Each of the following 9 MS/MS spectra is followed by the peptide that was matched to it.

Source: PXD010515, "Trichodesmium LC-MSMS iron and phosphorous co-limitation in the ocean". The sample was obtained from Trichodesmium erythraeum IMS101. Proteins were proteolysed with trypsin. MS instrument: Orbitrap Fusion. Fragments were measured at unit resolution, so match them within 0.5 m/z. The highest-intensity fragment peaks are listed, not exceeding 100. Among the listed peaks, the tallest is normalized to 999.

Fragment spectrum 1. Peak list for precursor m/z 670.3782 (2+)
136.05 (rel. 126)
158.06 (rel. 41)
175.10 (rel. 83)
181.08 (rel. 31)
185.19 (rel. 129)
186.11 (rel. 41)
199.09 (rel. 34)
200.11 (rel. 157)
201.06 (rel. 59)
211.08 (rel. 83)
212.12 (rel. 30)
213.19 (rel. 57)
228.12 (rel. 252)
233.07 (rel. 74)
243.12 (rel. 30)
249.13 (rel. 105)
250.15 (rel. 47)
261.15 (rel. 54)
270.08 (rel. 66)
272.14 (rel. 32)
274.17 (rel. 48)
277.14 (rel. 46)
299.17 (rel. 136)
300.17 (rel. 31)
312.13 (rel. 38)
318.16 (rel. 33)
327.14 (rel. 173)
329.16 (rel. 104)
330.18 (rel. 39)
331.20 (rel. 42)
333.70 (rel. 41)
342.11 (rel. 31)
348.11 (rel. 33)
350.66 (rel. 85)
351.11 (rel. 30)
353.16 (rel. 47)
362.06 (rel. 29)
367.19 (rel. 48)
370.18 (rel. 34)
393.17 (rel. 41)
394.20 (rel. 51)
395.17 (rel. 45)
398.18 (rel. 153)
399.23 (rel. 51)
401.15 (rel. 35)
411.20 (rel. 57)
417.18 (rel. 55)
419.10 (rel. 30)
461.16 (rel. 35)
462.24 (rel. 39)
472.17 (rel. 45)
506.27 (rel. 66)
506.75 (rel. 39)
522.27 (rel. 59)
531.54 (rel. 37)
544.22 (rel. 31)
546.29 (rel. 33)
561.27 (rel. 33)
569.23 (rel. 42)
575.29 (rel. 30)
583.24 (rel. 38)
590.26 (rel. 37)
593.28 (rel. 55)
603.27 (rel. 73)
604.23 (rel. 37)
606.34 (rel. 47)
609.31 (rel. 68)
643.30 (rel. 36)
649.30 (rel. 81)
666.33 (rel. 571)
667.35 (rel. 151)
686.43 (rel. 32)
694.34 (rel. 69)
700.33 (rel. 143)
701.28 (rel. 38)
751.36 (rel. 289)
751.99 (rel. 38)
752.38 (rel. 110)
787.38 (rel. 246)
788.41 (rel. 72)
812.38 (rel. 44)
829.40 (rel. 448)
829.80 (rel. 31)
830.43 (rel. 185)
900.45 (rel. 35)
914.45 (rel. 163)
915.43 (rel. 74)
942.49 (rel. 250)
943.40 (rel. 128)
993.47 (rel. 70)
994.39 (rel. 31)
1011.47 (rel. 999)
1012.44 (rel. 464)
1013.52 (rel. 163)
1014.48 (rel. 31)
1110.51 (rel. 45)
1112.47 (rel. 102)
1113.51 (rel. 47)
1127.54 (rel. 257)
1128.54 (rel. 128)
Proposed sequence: VINALYPGTHVR - 0.99
From protein: SH3, type 3 (Tery_4656, Q10VU9)
Observed mass: 1338.742 Da
Stretches of unproven order: V1-I2, G8-T9
Explained peaks:
666.33,y6+
829.40,y7+
1127.54,y10+
942.49,y8+
327.14,b3+
1013.52,y9+
398.18,b4+
667.35,y6+ isotope
299.17,a3+
185.19,a2+
1128.54,y10+ isotope
943.40,y8+ isotope
136.05,Y immonium
175.10,y1+
649.30,y6-NH3+
411.20,y3+
213.19,b2+
399.23,b4+ isotope
394.20,y3-NH3+
274.17,y2+
1110.51,y10-NH3+
812.38,y7-NH3+
569.23,y5+
158.06,y1-NH3+
393.17,y3-H2O+
370.18,a4+
1014.48,y9+ isotope

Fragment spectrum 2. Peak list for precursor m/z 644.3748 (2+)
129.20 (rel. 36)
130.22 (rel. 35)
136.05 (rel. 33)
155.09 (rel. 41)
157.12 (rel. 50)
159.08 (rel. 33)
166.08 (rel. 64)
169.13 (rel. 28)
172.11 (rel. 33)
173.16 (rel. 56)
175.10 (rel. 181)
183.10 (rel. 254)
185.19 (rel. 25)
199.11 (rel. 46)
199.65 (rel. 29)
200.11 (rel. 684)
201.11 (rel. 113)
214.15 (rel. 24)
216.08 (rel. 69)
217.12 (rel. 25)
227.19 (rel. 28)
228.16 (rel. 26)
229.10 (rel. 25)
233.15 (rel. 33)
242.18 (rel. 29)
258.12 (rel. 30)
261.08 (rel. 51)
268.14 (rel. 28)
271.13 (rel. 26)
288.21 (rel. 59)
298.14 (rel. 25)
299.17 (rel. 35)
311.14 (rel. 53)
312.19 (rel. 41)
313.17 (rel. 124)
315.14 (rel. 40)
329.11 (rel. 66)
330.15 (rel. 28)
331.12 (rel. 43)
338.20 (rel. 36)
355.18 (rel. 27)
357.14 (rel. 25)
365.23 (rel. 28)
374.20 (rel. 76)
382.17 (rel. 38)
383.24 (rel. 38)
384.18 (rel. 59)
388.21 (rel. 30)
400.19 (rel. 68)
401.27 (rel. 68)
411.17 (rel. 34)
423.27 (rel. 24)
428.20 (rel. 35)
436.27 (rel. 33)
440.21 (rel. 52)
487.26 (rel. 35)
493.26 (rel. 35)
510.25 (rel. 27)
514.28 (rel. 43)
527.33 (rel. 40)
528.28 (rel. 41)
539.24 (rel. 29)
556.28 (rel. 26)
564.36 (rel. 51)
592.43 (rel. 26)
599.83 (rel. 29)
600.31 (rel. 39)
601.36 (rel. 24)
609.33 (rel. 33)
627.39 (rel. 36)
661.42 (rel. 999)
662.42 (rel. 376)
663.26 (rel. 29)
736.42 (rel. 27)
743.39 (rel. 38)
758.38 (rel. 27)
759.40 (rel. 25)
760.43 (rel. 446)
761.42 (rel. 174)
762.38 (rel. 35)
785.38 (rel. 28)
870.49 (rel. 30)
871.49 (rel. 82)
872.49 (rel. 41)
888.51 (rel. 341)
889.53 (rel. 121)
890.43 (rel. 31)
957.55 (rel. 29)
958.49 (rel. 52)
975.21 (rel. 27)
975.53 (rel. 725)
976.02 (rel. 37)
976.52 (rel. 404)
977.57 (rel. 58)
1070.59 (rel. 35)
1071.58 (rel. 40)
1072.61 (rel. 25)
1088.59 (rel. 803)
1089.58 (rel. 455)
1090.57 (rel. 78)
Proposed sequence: AQLSQVPYLLR - 0.99
From protein: Uroporphyrinogen decarboxylase (hemE, Q114U6)
Observed mass: 1286.735 Da
Stretches of unproven order: A1-Q2
Explained peaks:
661.42,y5+
1088.59,y9+
975.53,y8+
200.11,b2+
1089.58,y9+ isotope
760.43,y6+
662.42,y5+ isotope
888.51,y7+
183.10,b2-NH3+
175.10,y1+
761.42,y6+ isotope
313.17,b3+
889.53,y7+ isotope
871.49,y7-NH3+
401.27,y3+
400.19,b4+
288.21,y2+
958.49,y8-NH3+
564.36,y4+
157.12,y1-H2O+
528.28,b5+
872.49,y7-NH3+ isotope
1071.58,y9-NH3+
743.39,y6-NH3+
382.17,b4-H2O+
627.39,b6+
1070.59,y9-H2O+
172.11,a2+
136.05,Y immonium
609.33,b6-H2O+
957.55,y8-H2O+
510.25,b5-H2O+
271.13,y2-NH3+
1072.61,y9-NH3+ isotope

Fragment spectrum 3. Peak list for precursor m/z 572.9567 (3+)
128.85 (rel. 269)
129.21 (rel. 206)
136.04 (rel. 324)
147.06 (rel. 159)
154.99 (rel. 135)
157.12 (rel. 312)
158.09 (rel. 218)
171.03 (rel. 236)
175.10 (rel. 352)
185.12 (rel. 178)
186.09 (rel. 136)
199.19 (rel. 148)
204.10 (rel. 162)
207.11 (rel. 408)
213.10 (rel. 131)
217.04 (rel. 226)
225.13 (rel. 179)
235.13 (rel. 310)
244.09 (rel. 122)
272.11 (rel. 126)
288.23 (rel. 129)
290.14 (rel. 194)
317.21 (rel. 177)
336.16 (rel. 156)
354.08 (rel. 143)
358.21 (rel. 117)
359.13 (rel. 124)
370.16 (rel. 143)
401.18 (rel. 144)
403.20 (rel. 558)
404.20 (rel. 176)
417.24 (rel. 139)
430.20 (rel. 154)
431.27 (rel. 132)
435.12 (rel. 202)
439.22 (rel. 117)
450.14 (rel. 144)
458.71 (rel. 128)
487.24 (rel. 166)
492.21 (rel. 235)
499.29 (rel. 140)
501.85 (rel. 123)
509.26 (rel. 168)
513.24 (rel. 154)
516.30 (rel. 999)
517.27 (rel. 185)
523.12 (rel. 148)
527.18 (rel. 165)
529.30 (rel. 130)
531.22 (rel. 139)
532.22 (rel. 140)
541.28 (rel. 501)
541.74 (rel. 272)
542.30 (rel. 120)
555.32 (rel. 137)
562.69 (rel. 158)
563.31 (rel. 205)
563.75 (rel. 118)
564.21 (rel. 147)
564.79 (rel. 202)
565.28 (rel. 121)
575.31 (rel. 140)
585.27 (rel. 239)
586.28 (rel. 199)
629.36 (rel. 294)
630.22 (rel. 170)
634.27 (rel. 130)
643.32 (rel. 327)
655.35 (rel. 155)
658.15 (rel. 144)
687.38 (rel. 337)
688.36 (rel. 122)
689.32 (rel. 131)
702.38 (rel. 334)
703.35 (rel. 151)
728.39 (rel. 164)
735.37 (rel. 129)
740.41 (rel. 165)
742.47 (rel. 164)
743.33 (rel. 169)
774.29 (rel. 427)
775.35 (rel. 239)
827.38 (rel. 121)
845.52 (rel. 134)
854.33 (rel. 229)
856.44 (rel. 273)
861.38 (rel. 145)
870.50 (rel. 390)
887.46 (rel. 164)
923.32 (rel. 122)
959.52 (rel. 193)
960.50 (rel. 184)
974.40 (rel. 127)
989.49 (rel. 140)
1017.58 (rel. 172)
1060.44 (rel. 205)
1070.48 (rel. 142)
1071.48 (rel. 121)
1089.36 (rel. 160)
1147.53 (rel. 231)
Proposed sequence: AYTPHSAGSSEILLDR - 0.99
From protein: Histidinol-phosphate aminotransferase (hisC, Q10VS0)
Observed mass: 1715.848 Da
Stretches of unproven order: A1-Y2, S6-A7, G8-S9, S10-E11
Explained peaks:
516.30,y4+
403.20,y3+
207.11,a2+
175.10,y1+
643.32,y12++
136.04,Y immonium
157.12,y1-H2O+
235.13,b2+
629.36,y5+
1147.53,y11+
854.33,b9-H2O+
217.04,b2-H2O+ or b4++
290.14,y2+
517.27,y4+ isotope
404.20,y3+ isotope
740.41,y6-H2O+
728.39,b7+
336.16,b3+
1070.48,b11-H2O+
499.29,y4-NH3+
989.49,y9+
845.52,y7+
272.11,y2-H2O+
1071.48,b11-H2O+ isotope

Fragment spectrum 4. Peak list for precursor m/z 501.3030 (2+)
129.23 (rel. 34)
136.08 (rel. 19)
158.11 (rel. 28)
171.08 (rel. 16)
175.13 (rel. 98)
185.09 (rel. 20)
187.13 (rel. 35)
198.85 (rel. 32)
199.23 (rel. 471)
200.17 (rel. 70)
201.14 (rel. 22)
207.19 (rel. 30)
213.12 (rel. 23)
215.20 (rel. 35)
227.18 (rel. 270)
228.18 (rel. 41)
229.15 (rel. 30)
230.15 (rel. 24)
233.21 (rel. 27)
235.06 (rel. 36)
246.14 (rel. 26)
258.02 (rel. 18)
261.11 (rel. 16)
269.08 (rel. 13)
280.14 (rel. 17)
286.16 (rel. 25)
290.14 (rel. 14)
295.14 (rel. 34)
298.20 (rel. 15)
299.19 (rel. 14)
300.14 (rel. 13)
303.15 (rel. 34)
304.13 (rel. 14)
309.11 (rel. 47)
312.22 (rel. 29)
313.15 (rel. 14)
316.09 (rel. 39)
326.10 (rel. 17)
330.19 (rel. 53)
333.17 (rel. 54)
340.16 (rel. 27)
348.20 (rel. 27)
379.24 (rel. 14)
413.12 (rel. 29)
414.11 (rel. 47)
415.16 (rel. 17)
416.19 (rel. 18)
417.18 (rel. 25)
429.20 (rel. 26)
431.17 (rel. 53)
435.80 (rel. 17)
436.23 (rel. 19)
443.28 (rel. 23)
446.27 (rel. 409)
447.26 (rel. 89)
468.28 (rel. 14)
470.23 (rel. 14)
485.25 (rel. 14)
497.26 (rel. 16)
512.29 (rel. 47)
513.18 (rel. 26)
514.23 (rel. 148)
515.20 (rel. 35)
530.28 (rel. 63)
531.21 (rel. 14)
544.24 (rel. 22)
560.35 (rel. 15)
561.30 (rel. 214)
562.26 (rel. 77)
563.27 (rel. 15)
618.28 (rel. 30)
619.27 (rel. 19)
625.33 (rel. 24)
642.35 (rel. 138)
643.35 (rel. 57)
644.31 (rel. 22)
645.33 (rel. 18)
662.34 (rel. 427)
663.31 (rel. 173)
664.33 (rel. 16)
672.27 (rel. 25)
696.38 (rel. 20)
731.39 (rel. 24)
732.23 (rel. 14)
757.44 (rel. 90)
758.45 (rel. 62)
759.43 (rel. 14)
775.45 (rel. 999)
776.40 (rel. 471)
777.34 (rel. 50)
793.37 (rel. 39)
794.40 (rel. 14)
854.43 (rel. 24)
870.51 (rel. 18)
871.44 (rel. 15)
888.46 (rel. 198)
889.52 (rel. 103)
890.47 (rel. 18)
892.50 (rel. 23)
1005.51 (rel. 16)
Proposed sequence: ILLTDLSAR - 0.99
From protein: Uncharacterized protein (Tery_3109, Q10ZT2)
Observed mass: 1000.591 Da
Stretches of unproven order: none
Explained peaks:
775.45,y7+
776.40,y7+ isotope
199.23,a2+
662.34,y6+
446.27,y4+
227.18,b2+
561.30,y5+
888.46,y8+
663.31,y6+ isotope
889.52,y8+ isotope
175.13,y1+
757.44,y7-H2O+
447.26,y4+ isotope
562.26,y5+ isotope
333.17,y3+
312.22,a3+
158.11,y1-NH3+
340.16,b3+
246.14,y2+
544.24,y5-NH3+

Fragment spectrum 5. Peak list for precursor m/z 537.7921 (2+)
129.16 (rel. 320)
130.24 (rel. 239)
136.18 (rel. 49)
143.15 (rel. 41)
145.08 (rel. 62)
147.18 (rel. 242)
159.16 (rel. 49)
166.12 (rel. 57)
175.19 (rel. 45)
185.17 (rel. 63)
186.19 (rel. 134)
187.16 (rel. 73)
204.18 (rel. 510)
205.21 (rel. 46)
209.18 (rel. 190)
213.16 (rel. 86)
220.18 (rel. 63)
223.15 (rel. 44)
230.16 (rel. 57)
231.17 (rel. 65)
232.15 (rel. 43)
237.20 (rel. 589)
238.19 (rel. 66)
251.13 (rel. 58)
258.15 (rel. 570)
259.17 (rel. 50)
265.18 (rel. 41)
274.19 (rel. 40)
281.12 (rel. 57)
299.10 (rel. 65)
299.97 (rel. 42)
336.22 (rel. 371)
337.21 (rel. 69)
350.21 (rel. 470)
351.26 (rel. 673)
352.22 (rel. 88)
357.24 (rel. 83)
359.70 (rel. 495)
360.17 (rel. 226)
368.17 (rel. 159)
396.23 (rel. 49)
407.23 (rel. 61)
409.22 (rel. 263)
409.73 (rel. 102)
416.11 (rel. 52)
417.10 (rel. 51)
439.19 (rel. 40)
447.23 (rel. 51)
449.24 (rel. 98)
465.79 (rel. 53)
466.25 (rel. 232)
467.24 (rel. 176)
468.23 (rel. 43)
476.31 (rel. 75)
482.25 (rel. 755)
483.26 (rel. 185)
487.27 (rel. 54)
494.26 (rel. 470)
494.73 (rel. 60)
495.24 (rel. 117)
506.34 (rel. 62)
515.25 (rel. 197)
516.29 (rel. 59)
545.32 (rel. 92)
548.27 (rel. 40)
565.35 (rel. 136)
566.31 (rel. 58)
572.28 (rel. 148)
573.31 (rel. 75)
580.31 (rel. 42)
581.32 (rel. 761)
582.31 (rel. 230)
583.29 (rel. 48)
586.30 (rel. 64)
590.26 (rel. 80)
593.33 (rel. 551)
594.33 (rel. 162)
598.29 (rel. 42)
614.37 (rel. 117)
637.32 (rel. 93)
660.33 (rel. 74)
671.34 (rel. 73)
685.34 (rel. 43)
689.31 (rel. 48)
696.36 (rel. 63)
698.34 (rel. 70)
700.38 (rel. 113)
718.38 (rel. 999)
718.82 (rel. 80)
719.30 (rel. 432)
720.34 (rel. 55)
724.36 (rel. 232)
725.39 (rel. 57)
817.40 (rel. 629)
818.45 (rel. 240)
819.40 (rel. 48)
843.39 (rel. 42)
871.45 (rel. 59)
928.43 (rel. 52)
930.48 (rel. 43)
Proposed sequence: SGIVHVMFGK - 0.99
From protein: Large ribosomal subunit protein uL1 (rplA, Q119S7)
Observed mass: 1073.570 Da
Stretches of unproven order: S1-G2
Explained peaks:
718.38,y6+
581.32,y5+
482.25,y4+
351.26,y3+
817.40,y7+
258.15,b3+
593.33,b6+
204.18,y2+
359.70,y6++
494.26,b5+
129.16,y1-H2O+
409.22,y7++
147.18,y1+
818.45,y7+ isotope
466.25,a5+ or y8++
724.36,b7+
582.31,y5+ isotope
483.26,y4+ isotope
594.33,b6+ isotope
565.35,a6+
186.19,y2-H2O+
700.38,y6-H2O+
352.22,y3+ isotope
357.24,b4+
476.31,b5-H2O+
696.36,a7+
145.08,b2+
871.45,b8+
725.39,b7+ isotope
230.16,a3+
928.43,b9+
930.48,y8+

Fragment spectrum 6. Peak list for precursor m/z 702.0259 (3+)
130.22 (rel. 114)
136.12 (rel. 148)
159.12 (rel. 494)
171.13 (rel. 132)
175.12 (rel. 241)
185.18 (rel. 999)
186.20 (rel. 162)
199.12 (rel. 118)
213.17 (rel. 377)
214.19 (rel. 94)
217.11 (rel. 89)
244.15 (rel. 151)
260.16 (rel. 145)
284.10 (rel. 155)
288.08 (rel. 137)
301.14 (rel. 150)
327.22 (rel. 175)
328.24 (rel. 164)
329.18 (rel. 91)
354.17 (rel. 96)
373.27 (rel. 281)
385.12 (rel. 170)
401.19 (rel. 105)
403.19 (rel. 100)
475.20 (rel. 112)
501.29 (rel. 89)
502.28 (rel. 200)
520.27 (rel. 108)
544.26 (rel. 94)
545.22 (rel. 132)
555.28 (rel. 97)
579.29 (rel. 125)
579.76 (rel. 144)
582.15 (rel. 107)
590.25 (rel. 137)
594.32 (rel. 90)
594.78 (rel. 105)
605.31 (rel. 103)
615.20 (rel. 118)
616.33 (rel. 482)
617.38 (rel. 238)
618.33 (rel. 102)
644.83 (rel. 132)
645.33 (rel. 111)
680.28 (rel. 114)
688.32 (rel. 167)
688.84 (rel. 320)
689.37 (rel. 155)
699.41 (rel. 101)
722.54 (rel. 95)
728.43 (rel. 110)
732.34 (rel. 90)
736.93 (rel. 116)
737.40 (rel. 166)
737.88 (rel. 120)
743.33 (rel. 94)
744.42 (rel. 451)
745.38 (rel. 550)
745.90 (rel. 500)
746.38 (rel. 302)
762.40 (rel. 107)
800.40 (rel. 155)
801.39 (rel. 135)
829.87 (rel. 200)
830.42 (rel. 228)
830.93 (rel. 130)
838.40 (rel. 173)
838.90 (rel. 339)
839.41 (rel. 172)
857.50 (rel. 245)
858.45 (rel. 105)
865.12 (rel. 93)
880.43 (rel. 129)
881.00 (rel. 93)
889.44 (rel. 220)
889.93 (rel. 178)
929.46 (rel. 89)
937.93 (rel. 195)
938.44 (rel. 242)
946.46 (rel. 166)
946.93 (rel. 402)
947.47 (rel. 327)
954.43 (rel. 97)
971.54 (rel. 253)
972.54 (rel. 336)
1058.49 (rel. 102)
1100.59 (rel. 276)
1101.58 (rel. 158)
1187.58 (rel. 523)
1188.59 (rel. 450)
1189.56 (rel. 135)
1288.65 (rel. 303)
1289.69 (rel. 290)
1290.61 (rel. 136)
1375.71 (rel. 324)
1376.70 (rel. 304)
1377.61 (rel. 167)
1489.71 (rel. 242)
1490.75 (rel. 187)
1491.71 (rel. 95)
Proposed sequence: VIDTWNSTSENLKNEVVR - 0.99
From protein: DNA-directed RNA polymerase subunit beta' (rpoC2, Q110H3)
Observed mass: 2103.056 Da
Stretches of unproven order: V1-I2, D3-T4
Explained peaks:
185.18,a2+
1187.58,y10+
159.12,W immonium
616.33,y5+
744.42,y6+
1188.59,y10+ isotope
946.93,y16++
213.17,b2+
838.90,y14++
1375.71,y12+
688.84,y12++
1376.70,y12+ isotope
1288.65,y11+
1289.69,y11+ isotope
373.27,y3+
1100.59,y9+
971.54,y8+
857.50,y7+
1489.71,y13+
175.12,y1+
617.38,y5+ isotope
889.44,a8+ or y15++
502.28,y4+
1490.75,y13+ isotope
1101.58,y9+ isotope
644.83,y11++
615.20,b5+
858.45,y7+ isotope
401.19,a4+
594.78,y10++

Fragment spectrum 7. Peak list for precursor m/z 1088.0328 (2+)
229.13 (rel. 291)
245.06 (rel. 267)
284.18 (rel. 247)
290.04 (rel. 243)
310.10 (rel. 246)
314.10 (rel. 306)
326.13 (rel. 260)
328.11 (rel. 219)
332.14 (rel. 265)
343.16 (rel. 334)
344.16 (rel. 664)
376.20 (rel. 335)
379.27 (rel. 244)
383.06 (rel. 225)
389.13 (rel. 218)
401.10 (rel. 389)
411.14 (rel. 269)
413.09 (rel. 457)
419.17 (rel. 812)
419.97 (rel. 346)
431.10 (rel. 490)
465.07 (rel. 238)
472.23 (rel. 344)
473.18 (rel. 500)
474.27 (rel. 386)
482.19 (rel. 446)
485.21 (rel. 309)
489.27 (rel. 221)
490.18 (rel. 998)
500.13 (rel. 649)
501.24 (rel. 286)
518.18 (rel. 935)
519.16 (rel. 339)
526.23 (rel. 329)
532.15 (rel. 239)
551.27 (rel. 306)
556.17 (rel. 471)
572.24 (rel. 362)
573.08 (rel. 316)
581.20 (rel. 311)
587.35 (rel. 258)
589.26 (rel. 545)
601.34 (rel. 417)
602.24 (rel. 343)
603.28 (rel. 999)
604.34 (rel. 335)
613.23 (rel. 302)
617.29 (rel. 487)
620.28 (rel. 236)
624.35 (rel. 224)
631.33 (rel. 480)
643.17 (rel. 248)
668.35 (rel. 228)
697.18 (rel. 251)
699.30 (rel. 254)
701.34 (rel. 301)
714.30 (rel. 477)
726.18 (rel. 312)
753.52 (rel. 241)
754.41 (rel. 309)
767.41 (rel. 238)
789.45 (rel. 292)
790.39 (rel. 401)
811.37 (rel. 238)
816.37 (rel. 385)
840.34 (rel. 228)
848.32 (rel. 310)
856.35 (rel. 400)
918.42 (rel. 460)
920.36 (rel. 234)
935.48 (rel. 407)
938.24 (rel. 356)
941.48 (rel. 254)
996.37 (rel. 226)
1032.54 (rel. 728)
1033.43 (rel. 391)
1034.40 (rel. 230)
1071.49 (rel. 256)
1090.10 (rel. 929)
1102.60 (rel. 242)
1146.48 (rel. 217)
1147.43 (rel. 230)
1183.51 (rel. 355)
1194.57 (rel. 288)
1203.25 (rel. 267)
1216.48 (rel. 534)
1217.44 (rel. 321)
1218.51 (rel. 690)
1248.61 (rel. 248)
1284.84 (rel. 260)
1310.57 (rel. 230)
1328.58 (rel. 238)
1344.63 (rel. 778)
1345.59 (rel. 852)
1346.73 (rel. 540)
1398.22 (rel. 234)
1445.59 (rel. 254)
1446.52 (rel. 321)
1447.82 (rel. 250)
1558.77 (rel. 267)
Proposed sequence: VSSDEVITPTDNGAWLNTQK - 0.99
From protein: DUF6603 domain-containing protein (Tery_1092, Q116W6)
Observed mass: 2174.051 Da
Stretches of unproven order: V1-D4, D11-A14, T18-K20
Explained peaks:
603.28,y5+
490.18,y4+
518.18,b5+
1344.63,y12+
589.26,a6+
617.29,b6+
519.16,b5+ isotope
376.20,y3+
604.34,y5+ isotope
789.45,y6+
1558.77,y14+
1445.59,y13+
624.35,y11++
389.13,b4+
1146.48,y10+

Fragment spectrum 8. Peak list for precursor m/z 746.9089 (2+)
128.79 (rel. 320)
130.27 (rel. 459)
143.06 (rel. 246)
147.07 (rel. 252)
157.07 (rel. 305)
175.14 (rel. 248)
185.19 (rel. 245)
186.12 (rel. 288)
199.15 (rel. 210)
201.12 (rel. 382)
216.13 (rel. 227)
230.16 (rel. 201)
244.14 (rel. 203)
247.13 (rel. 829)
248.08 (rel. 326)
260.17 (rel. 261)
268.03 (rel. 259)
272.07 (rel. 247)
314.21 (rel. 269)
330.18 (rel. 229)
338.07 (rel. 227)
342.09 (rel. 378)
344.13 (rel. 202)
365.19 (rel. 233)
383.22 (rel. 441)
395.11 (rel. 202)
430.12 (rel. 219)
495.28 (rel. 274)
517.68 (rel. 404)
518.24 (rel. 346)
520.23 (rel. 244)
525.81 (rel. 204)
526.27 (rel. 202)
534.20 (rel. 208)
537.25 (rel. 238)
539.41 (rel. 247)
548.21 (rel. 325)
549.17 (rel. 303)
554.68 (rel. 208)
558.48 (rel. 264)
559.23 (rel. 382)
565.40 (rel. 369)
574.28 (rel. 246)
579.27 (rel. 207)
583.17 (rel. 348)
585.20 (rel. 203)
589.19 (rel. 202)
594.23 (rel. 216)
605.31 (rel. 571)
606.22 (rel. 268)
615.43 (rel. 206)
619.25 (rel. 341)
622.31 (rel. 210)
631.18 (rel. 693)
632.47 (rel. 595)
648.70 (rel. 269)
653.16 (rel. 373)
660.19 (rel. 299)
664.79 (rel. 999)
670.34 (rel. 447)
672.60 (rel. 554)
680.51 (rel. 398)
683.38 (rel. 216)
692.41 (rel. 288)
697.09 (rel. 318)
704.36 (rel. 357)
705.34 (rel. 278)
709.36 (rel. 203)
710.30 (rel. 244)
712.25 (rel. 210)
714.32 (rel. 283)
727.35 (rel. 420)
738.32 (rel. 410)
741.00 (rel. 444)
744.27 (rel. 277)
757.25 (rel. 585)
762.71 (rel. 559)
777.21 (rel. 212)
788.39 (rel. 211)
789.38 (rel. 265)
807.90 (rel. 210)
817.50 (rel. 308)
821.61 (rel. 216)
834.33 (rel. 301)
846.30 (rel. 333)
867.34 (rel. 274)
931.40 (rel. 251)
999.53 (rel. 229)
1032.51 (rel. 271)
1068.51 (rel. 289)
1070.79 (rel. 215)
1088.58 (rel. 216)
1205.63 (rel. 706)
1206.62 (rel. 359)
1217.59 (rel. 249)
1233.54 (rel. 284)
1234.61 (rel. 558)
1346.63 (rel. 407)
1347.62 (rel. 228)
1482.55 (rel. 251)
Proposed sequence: RLLENTANSSFLK - 0.98
From protein: L-glutamate gamma-semialdehyde dehydrogenase (Tery_3446, Q10YY5)
Observed mass: 1491.803 Da
Stretches of unproven order: R1-L3, E4-N5, A7-S9, S10-F11
Explained peaks:
383.22,b3+
727.35,b6+
1346.63,b12+
1068.51,b10-H2O+
1233.54,b11+
495.28,b4-NH3+
867.34,y8+
260.17,y2+
147.07,y1+
710.30,b6-NH3+
365.19,b3-H2O+
999.53,b9+
1347.62,b12+ isotope
709.36,b6-H2O+

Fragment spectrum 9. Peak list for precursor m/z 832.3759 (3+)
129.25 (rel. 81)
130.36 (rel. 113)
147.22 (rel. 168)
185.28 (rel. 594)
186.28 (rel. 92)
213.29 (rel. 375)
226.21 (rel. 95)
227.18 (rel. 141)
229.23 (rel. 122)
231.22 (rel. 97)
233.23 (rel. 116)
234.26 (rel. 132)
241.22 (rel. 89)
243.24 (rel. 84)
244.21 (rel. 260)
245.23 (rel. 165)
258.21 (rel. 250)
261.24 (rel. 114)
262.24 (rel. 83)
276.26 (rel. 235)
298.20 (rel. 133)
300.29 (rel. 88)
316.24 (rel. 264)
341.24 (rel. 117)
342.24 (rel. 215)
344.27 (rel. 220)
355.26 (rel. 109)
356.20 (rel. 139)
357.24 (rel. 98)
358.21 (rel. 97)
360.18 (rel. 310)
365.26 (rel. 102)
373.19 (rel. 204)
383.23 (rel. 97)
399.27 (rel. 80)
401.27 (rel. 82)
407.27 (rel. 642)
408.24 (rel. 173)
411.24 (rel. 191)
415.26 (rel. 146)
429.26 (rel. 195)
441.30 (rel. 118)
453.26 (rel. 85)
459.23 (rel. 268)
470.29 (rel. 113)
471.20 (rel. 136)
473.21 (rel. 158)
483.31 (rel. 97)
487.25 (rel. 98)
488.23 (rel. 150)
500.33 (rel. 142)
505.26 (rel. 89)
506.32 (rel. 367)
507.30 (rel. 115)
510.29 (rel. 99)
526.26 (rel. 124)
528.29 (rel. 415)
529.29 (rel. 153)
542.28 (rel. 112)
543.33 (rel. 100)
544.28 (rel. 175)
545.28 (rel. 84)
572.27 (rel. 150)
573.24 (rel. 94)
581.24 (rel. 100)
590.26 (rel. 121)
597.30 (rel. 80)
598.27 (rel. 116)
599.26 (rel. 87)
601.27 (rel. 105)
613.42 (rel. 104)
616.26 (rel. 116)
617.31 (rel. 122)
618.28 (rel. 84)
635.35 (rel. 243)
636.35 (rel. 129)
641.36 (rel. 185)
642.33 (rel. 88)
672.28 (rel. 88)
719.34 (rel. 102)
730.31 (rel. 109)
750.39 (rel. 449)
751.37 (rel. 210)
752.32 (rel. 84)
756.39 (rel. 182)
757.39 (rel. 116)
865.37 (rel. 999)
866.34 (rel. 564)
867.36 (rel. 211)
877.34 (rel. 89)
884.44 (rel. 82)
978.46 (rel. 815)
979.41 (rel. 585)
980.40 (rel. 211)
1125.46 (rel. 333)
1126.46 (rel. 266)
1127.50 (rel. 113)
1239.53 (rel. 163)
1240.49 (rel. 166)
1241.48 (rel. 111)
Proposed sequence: LVEGEIDQEDQNFLDDEVMEK - 0.99
From protein: FdxH (fdxH, Q9KJL1)
Observed mass: 2494.106 Da
Stretches of unproven order: L1-V2, E9-Q11
Explained peaks:
865.37,y7+
978.46,y8+
407.27,y3+
185.28,a2+
979.41,y8+ isotope
866.34,y7+ isotope
750.39,y6+
528.29,b5+
213.29,b2+
506.32,y4+
1125.46,y9+
1126.46,y9+ isotope
258.21,y2-H2O+
635.35,y5+
276.26,y2+
342.24,b3+
751.37,y6+ isotope
641.36,b6+
756.39,b7+
408.24,y3+ isotope
147.22,y1+
1239.53,y10+
529.29,b5+ isotope
500.33,a5+
636.35,y5+ isotope
617.31,y5-H2O+
757.39,b7+ isotope
507.30,y4+ isotope
613.42,a6+
510.29,b5-H2O+
642.33,b6+ isotope
884.44,b8+
399.27,b4+